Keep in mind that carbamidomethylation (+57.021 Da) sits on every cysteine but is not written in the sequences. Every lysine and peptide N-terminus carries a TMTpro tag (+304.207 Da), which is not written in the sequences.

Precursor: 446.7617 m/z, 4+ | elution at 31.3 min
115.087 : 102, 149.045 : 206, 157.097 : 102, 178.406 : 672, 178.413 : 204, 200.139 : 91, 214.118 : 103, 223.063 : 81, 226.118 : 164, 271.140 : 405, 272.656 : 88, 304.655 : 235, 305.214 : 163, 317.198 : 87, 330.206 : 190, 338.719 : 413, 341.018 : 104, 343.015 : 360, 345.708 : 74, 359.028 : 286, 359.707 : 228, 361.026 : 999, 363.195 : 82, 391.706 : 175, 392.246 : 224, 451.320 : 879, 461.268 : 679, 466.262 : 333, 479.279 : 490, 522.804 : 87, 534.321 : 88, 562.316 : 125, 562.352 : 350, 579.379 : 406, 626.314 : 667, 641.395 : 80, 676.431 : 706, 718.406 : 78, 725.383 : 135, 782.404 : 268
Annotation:
157.097,internal VG
214.118,internal VN
226.118,internal PQ
271.140,internal GVN
305.214,tag ion
330.206,y3-17(2+)
338.719,y3(2+)
392.246,b1
451.320,y1
461.268,b2-18
479.279,b2
562.316,b3-64
562.352,y2-17
579.379,y2
626.314,b3
676.431,y3
718.406,b5-64
725.383,b4
782.404,b5
Top candidate: SSM(ox)VGVNLPQK (firm)
Modified residues: oxidation on M3; Elemental formula: C65[13C]14H136N16[15N]4O23S; Mass error: +1.0 ppm; Bond coverage: 8 of 10; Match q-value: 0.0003; Protein match: Phosphoglycerate kinase 1 (PGK1, P00558); Residues: 174-184; Protein's organism: Homo sapiens; Neutral mass: 1783.018 Da; Cleavage: one end was not made by the enzyme

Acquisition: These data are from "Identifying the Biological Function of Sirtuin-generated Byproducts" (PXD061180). The analysed material came from Homo sapiens. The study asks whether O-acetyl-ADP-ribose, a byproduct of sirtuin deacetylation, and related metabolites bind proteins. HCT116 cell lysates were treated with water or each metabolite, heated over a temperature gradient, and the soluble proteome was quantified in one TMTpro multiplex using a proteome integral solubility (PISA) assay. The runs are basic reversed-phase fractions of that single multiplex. Sample details: strain: HCT116; material: cell lysate; extract: soluble fraction after 48-58 °C heat gradient; multiplexed treatments: water control, O-acetyl-ADP-ribose, ADP-ribose, nicotinamide, NAD, AMP (1 mM each). Enzyme used for proteolysis: trypsin. Measured on Orbitrap Fusion Lumos (HCD).